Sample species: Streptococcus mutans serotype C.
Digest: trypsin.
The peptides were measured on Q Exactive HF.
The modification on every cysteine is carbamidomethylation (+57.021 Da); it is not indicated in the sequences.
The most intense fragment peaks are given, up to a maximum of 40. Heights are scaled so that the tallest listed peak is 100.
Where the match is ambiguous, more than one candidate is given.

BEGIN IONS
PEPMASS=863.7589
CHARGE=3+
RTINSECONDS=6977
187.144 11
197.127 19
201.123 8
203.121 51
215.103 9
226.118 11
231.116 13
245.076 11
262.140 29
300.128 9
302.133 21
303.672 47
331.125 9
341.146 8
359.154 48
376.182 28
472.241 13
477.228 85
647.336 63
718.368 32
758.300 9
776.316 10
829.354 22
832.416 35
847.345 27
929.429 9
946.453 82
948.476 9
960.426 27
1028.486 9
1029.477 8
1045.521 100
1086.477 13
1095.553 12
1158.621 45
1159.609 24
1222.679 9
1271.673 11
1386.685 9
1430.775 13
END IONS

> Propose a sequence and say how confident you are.
  MVDEATEALGSVDILVNNAGITNDK (99%)

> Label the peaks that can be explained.
y(2) +DK: 262.140
y(3) +N: 376.182
y(4) +T: 477.228
y(6) +GI: 647.336
y(7) +A: 718.368
y(8) +N: 832.416
y(9) +N: 946.453
y(10) +V: 1045.521
y(11) +L: 1158.621
y(12) +I: 1271.673
b(2) +MV: 231.116
b(7): 776.316
b(8) +A: 847.345
b(9) +L: 960.426
y(3)-17: 359.154
y(9)-17: 929.429
y(10)-17: 1028.486
b(7)-18: 758.300
b(8)-18: 829.354
b(11)-18: 1086.477
a(2): 203.121
int. VD: 215.103
int. DE: 245.076
int. NNA: 300.128
int. EAT: 302.133
int. TND: 331.125

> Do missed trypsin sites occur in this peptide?
It has none.